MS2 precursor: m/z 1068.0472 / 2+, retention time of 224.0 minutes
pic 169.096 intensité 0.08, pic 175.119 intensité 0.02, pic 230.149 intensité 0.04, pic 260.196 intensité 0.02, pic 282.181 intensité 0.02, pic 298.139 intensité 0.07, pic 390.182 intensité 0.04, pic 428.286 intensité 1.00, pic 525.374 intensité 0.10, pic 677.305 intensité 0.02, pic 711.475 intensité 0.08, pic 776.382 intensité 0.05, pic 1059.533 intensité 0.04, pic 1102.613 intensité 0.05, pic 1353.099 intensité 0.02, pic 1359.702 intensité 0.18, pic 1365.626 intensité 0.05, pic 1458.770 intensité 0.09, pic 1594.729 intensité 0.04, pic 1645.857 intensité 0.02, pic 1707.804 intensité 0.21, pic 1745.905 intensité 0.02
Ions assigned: y2 +LK 260.196, y4 +PA 428.286, y7 +GLI 711.475, y10 +EFD 1102.613, y12 +EQ 1359.702, y13 +V 1458.770, y15 +TW 1745.905, b2 +TK 230.149, b3 +C(cam) 390.182, b5 +TW 677.305, b6 +V 776.382, b13 1594.729, b14 +I 1707.804, precursor-NH3^2 1059.533, int PA 169.096, int IPA 282.181
Peptide candidates:
1. TKC(cam)TWVEQEFDGLIPALK: 99%
Formula: C97H151N23O29S | Mass error: +1.4 ppm | Matched intensity: 88% | Cleavages seen: 9 of 17 | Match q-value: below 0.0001 | Protein match: Lysine / arginine / ornithine ABC transporter-periplasmic binding protein (argT, Q88EH7) | Taxon: Pseudomonas putida | Observed mass: 2134.080 Da | Order not shown by the fragments: T1-K2, T4-W5, E7-Q8, E9-D11, G12-L13, P15-A16, L17-K18

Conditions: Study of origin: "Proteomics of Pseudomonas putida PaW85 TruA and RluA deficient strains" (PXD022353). Sample organism: Pseudomonas putida KT2440. Recorded for this sample: strain: PaW85 (KT2440 isogenic); material: whole cells; genotype: wild type; medium: M9 glucose + casamino acids; time: mid-log phase. Proteolytic enzyme: trypsin. MS used: LTQ Orbitrap XL.